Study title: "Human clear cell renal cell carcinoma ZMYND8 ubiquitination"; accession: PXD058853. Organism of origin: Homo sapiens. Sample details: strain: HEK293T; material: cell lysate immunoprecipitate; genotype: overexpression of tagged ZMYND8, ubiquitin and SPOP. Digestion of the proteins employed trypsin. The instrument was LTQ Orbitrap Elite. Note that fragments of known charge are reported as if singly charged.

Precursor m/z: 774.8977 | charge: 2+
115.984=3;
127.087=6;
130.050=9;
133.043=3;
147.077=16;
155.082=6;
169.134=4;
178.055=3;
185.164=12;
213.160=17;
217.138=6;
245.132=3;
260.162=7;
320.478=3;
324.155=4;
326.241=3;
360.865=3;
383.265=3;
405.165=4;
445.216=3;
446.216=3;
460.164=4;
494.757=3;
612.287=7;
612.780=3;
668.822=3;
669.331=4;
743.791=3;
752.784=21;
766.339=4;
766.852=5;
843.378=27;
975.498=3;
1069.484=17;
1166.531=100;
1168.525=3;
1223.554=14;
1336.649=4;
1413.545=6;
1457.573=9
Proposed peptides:
- LVLGPPEPPFSHVC[Carbamidomethyl]: probable
Formula: C72H109N17O19S
Theoretical neutral mass: 1547.7806 Da
Precursor error: +0.1 ppm
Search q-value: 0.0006
Source protein: Peptide deformylase, mitochondrial (PDF, Q9HBH1)
Protein positions: 55-68
Organism: Homo sapiens
Neutral mass: 1547.781 Da
Order not fixed by the main ion series: L1-V2, P6-E7, P8-C14
Peak annotations:
127.087 → int. GP-CO
133.043 → imm C(cam)
155.082 → int. GP
185.164 → a(2)
213.160 → b(2)
324.155 → int. PPE
326.241 → b(3)
383.265 → b(4)
612.287 → y(11)^2
668.822 → y(12)^2
843.378 → y(7)
1069.484 → y(9)
1166.531 → y(10)
1223.554 → y(11)
1336.649 → y(12)